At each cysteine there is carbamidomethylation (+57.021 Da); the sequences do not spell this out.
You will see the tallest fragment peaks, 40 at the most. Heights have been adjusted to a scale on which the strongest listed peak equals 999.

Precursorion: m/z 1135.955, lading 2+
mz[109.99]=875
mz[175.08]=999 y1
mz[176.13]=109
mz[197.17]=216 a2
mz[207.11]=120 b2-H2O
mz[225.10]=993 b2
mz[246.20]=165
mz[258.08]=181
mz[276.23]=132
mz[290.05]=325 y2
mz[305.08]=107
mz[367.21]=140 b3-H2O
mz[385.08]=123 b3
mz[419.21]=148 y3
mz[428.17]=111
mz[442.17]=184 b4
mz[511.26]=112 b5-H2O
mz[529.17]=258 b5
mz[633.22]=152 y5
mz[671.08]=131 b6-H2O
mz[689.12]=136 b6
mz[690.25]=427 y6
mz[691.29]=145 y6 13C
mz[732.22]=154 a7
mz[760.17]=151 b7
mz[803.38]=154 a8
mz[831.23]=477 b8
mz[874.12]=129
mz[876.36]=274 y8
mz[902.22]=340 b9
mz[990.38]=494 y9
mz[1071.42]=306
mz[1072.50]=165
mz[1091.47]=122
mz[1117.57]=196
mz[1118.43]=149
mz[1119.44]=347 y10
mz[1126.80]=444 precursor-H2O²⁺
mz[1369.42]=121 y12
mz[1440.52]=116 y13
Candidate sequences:
  HSCGSCAAASYENGEGTLEDR (0.99)
Formula: C88H135N29O38S2 | Cleavages seen: 16 of 20 | Protein's organism: Salmonella phage

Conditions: The sample material stems from Salmonella phage SPN3US. Recorded for this sample: material: cells; medium: M9CA medium with glucose. Cleavage enzyme: trypsin. Instrument: Orbitrap Fusion Lumos. MS2 resolution: low (0.5 m/z tolerance).